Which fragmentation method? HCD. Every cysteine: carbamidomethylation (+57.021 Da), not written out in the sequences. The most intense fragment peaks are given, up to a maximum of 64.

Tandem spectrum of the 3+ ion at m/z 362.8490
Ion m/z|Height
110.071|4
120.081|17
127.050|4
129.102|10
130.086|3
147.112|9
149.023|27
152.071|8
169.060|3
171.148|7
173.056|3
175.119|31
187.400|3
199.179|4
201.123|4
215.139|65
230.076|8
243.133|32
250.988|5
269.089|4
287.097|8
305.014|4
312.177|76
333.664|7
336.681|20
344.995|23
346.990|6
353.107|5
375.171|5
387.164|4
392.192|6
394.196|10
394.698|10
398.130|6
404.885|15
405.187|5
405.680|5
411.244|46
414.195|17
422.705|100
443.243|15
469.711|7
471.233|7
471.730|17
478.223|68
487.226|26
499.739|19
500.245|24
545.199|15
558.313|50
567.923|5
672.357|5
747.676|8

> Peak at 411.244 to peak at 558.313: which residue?
Measured gap 147.069 versus residue mass 147.068: a match to phenylalanine (F).

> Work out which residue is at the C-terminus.
Arginine, R.

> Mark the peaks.
y7++ (422.705) | y2 (312.177) | y8-H2O++ (478.223) | a2 (215.139) | y4 (558.313) | y3 (411.244) | b2 (243.133) | y1 (175.119) | y8++ (487.226) | y5++ (336.681) | y7-NH3++ (414.195) | immonium F (120.081) | y6++ M+1 (394.698) | y6++ (394.196) | internal GN(deam)N (287.097) | internal N(deam)N (230.076) | y5 (672.357) | immonium H (110.071) | internal GN(deam) (173.056)

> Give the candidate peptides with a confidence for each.
LEGN(deam)NFVHR
Probability correct: 99%

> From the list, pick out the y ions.
y1, y2, y3, y4, y5, y6, y7 and y8.

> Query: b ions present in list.
b2.

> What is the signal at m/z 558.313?
The peak at m/z 558.313 is y4: the last 4 residues (FVHR), charge 1+.